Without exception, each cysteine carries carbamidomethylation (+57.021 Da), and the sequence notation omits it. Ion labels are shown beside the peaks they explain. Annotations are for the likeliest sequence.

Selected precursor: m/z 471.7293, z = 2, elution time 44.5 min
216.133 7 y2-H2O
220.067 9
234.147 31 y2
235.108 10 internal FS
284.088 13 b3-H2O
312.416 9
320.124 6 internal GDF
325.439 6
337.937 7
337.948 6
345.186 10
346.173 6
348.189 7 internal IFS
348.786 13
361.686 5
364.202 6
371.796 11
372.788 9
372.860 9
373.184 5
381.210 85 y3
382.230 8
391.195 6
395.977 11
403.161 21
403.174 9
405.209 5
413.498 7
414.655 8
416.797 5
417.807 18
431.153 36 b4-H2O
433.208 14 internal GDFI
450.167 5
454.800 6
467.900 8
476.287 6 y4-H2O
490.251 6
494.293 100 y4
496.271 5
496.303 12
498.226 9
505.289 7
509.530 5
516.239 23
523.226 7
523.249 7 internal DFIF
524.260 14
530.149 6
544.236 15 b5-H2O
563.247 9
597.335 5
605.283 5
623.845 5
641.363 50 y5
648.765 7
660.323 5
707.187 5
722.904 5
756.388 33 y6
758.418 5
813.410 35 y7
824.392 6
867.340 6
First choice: EGDFIFSK (almost certain)
Modified residues: none; Formula: C44H63N9O14; Monoisotopic mass: 941.4494 Da; Matched intensity: 54%; Bond coverage: 6 of 7; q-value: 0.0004; Order not fixed by the main ion series: S7-K8

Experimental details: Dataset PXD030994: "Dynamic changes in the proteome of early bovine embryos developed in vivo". Source species: Bos taurus. Proteins were proteolysed with trypsin. Which instrument? timsTOF Pro.